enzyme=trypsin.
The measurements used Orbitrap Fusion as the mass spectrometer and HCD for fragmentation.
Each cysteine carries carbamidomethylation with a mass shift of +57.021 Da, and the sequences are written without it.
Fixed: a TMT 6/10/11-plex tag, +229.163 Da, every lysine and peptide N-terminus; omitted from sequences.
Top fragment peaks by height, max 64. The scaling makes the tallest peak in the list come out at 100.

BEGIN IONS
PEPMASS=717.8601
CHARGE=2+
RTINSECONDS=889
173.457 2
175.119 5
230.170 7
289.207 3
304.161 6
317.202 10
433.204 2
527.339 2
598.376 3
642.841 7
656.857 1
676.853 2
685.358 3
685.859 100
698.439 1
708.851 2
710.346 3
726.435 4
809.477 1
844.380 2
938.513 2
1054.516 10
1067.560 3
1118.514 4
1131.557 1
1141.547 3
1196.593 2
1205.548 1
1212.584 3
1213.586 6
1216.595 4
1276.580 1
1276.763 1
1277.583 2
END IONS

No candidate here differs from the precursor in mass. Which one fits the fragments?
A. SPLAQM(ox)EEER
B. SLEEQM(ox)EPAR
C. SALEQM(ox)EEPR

A, which is SPLAQM(ox)EEER.

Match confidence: 99%
Identified fragments: 175.119 (y1) | 304.161 (y2) | 433.204 (y3) | 1118.514 (y9) | 317.202 (b1) | 527.339 (b3) | 598.376 (b4) | 726.435 (b5) | 1131.557 (b8) | 844.380 (y7-CH4SO) | 1054.516 (y9-CH4SO) | 809.477 (b6-CH4SO) | 938.513 (b7-CH4SO) | 1067.560 (b8-CH4SO) | 1196.593 (b9-CH4SO) | 289.207 (a1) | 698.439 (a5) | 685.859 (p-CH4SO^2) | 708.851 (p-H2O^2) | 230.170 (intact tag)